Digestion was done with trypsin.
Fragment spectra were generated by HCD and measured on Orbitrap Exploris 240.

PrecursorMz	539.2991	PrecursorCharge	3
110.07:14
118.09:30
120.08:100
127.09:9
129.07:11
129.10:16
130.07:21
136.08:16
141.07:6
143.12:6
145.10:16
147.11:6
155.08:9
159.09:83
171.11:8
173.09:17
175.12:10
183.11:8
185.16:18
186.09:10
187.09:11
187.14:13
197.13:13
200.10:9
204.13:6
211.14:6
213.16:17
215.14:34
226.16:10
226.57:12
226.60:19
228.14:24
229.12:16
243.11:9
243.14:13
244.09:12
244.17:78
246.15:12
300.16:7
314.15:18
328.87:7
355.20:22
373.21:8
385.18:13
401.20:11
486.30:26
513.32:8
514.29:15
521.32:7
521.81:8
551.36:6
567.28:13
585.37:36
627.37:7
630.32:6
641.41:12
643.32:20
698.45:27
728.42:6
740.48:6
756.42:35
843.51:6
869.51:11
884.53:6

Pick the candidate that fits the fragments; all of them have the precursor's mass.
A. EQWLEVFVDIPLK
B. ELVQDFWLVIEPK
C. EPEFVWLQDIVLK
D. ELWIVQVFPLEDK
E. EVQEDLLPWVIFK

Option B: ELVQDFWLVIEPK. Counting the matched b and y ions gives 2 for A, 8 for B, 1 for C, 2 for D and 3 for E.

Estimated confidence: very strong
Assignments: 120.08 (imm F), 159.09 (imm W), 244.17 (y2), 585.37 (y5), 215.14 (a2), 698.45 (y6), 486.30 (y4), 228.14 (internal-VQ), 355.20 (y3-H2O), 185.16 (internal-LV-CO), 213.16 (internal-LV), 129.10 (y1-H2O), 567.28 (b5-H2O), 243.14 (b2), 244.09 (internal-QD), 226.16 (y2-H2O), 373.21 (y3), 147.11 (y1), 884.53 (y7)